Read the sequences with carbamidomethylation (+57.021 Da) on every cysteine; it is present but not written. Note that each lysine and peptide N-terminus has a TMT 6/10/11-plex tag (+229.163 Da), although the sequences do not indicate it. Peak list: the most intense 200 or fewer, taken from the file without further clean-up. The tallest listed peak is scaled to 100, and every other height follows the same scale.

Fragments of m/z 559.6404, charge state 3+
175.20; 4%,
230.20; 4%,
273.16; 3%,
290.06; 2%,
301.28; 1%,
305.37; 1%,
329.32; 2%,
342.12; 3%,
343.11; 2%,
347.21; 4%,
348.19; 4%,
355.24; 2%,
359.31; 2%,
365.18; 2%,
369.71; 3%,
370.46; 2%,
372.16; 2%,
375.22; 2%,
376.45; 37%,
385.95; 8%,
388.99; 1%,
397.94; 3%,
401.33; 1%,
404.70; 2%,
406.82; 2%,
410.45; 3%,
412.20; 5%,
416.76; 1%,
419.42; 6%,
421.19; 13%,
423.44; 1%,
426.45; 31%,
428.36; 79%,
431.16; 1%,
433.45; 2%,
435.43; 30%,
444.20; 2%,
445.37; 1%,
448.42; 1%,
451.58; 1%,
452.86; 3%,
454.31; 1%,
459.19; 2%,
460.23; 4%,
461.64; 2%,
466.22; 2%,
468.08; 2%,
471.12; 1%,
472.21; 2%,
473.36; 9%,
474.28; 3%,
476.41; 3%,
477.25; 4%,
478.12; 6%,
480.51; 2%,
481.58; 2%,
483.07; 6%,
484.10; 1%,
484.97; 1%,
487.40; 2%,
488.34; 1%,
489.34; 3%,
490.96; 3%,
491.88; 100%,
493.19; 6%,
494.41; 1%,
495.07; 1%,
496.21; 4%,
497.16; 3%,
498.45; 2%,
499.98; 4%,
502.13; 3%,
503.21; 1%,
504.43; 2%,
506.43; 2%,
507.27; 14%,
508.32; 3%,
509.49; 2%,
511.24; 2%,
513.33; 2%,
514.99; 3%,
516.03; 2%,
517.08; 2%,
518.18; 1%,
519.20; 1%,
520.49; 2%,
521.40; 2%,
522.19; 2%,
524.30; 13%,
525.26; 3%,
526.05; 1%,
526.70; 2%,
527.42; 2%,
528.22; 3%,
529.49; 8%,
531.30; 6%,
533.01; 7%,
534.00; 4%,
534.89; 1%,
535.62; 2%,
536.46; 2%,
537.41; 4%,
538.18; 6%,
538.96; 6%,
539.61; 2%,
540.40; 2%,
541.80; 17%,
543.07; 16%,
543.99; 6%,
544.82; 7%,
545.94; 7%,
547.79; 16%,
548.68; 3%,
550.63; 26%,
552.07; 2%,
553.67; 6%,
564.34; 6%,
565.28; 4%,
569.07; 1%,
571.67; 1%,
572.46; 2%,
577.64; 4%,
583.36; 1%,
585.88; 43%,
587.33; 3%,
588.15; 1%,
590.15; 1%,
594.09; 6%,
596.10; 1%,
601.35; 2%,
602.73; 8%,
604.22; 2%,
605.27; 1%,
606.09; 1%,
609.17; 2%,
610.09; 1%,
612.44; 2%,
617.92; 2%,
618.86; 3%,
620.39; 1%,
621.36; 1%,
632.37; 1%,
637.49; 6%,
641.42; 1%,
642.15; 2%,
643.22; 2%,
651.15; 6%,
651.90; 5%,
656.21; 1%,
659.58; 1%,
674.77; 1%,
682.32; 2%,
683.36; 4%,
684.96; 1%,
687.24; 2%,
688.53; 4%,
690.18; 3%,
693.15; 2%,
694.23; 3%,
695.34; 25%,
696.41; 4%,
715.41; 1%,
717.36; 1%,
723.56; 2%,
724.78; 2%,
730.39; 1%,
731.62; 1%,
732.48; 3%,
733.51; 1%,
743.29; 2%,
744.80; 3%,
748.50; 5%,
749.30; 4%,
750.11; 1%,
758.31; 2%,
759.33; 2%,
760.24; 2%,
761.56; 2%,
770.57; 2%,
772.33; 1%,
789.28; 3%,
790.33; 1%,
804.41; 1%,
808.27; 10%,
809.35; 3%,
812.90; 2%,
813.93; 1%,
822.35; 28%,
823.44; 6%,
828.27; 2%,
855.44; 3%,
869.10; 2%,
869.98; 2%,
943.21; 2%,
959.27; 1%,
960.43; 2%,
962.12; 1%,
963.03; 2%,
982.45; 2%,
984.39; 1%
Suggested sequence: AHMNSVLMGMK (99%)
Modified residues: only the fixed ones
Molecular formula: C66[13C]8H127N17[15N]2O18S3
Matched intensity: 33%
Bond coverage: 6 of 10
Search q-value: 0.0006
From protein: Charged multivesicular body protein 3 (CHMP3, Q9Y3E7)
Residues: 82-92
Organism: Homo sapiens
Measured neutral mass: 1675.899 Da
Order taken from the database: A1-N4, S5-V6
Explained peaks: 491.88 -> b7++, 585.88 -> b9++, 376.45 -> y1, 426.45 -> b6-H2O++, 435.43 -> b6++, 695.34 -> y4, 507.27 -> y2, 421.19 -> b2-NH3, 808.27 -> y5, 564.34 -> y3, 683.36 -> b4, 696.41 -> y4 13C, 508.32 -> y2 13C, 809.35 -> y5 13C

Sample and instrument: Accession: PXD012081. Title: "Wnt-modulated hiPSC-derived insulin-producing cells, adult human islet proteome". Species sampled: Homo sapiens. Sample details: run type: fraction series; material: hiPSC-derived pancreatic endocrine cells and adult pancreatic islets (mixed in TMT pool); extract: basic pH reversed-phase peptide fraction. The proteins had been digested by trypsin. Peptides were fragmented with CID and the spectra were recorded on Orbitrap Fusion. Fragments were measured at unit resolution, so match them within 0.5 m/z.